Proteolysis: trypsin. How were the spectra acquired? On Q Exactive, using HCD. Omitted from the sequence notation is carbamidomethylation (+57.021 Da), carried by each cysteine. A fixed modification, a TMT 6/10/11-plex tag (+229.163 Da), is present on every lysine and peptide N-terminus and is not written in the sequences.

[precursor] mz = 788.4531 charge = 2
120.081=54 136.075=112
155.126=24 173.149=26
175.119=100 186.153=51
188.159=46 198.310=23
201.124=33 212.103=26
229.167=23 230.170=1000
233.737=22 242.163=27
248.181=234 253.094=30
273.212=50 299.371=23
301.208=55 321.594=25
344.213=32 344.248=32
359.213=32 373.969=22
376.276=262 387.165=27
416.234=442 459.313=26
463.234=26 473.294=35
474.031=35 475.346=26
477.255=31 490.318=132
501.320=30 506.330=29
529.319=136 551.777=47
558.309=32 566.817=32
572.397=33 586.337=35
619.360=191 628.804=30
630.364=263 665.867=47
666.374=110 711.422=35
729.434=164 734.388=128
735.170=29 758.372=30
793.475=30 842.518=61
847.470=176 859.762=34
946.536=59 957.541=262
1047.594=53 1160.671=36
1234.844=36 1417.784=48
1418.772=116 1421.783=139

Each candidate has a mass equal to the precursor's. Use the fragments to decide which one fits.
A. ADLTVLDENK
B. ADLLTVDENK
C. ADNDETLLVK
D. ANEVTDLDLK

The answer is A. How many b and y ions match? 15 for A, 11 for B, 5 for C and 2 for D.

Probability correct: 99%
Assigned peaks: int TV (201.124), intact tag (230.170), a1 (273.212), b1 (301.208), y1 (376.276), b2 (416.234), y2-NH3 (473.294), y2 (490.318), a3 (501.320), b3 (529.319), y3 (619.360), b4 (630.364), b5-H2O (711.422), b5 (729.434), y4 (734.388), b6 (842.518), y5 (847.470), y6 (946.536), b7 (957.541), y7 (1047.594), y8 (1160.671)